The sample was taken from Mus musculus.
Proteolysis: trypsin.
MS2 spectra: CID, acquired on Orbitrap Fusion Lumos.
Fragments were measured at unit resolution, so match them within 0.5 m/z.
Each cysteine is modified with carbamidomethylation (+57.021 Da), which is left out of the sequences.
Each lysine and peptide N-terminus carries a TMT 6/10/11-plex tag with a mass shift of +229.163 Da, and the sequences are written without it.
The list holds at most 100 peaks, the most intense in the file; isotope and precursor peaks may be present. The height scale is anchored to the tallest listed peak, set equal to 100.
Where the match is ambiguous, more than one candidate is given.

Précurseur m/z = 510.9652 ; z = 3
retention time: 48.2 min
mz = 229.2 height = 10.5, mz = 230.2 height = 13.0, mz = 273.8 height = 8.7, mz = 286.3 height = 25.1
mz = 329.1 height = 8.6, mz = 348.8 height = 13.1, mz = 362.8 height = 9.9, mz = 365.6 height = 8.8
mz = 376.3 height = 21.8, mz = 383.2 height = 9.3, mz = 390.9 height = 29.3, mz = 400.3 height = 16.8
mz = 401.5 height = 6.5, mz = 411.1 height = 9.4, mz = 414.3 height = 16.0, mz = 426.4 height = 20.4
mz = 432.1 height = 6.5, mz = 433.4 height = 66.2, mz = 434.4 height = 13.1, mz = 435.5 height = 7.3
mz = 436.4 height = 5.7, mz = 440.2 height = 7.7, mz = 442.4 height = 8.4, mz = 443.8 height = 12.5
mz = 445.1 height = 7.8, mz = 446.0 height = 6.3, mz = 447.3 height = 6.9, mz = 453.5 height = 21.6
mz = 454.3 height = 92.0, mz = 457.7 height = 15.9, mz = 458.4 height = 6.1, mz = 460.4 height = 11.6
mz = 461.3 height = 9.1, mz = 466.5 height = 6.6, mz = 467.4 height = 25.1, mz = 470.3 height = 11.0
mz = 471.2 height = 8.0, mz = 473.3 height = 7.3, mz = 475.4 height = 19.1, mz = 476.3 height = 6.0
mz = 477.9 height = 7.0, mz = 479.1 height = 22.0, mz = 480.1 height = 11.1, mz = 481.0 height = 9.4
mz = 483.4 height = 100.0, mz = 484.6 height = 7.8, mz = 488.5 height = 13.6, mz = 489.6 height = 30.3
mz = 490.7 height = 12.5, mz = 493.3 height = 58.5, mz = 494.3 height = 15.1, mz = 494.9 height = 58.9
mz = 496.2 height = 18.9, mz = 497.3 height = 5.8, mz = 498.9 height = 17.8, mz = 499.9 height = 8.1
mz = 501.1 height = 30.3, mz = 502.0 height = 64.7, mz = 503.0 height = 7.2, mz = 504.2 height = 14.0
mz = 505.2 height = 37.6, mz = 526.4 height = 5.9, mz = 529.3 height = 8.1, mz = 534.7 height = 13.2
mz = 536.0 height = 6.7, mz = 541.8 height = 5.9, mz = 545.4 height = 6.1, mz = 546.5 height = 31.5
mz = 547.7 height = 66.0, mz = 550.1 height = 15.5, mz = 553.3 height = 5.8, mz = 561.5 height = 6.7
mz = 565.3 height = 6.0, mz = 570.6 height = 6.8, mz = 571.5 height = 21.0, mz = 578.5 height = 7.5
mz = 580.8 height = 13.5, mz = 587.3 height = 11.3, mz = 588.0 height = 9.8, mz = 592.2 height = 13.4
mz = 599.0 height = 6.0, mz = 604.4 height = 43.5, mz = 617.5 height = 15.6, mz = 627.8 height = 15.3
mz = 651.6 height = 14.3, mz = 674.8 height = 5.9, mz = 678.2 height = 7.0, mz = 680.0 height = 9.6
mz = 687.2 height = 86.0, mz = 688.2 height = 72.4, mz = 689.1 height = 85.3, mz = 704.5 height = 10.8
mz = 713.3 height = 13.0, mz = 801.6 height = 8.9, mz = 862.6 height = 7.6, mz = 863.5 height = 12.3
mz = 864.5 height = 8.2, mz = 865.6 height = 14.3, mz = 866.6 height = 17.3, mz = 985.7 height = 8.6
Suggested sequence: CRPSPSALGK, 0.99
Modifications: only the fixed ones
Chemical formula: C60[13C]8H117N17[15N]2O18S
Matched intensity: 20%
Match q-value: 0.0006
Protein match: 1-phosphatidylinositol 4,5-bisphosphate phosphodiesterase beta-3 (Plcb3, P51432)
Position in protein: 1006-1015
Protein's organism: Mus musculus
Stretches of unproven order: R2-P3
Labelled peaks: 273.8 (b(2)++ or y(3)++); 376.3 (y(1)); 414.3 (b(5)++); 433.4 (y(2)); 434.4 (y(2) isotope); 445.1 (y(7)++); 457.7 (b(6)++); 493.3 (y(8)++ or b(7)++); 505.2 (parent-H2O+++); 529.3 (b(2)-NH3 or y(3)-NH3); 546.5 (y(3)); 550.1 (b(8)++); 571.5 (y(9)++); 578.5 (b(9)++); 617.5 (y(4)); 704.5 (y(5)); 801.6 (y(6)); 985.7 (y(8) or b(7))